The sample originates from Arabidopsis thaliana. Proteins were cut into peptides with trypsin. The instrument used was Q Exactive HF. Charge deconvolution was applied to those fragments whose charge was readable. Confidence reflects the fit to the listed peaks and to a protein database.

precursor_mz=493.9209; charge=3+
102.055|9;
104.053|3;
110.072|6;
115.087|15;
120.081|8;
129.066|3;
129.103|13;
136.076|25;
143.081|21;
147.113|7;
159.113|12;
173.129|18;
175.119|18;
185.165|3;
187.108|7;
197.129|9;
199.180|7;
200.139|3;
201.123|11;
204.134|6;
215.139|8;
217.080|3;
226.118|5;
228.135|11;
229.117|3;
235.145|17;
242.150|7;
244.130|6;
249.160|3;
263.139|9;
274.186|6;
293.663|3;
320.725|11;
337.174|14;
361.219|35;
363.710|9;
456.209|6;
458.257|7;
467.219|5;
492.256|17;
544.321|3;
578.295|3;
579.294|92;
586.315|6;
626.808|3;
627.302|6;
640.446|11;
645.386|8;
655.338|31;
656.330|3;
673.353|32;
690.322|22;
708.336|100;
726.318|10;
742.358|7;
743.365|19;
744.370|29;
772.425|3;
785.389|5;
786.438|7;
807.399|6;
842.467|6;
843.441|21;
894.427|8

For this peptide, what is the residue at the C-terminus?
That is arginine (R).

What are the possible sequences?
#1 DKTLQSVESMSVR (prob. 99%)

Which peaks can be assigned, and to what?
y1+ at 175.119, y2+ at 274.186, y3+ at 361.219, y4+ at 492.256, y5+ at 579.294, y6+ at 708.336, y7+ at 807.399, y8+ at 894.427, b2+ at 244.130, b4+ at 458.257, b5+ at 586.315, b5++ at 293.663, b6+ at 673.353, b6++ at 337.174, b7+ at 772.425, y6-H2O+ at 690.322, b2-H2O+ at 226.118, b6-H2O+ at 655.338, b6-NH3+ at 656.330, int(SV-CO) at 159.113, int(SV) at 187.108, int(TL-H2O) at 197.129, int(VE-CO) at 201.123, int(TL) at 215.139, int(ES) at 217.080, int(VE) at 229.117, int(LQ) at 242.150, E immonium at 102.055, M immonium at 104.053

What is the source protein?
Probable phosphoinositide phosphatase SAC9 (SAC9, Q7XZU0), residues 1434 to 1446 (not unique: other genes encoding it, 4).

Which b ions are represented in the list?
b2, b4, b5, b6 and b7.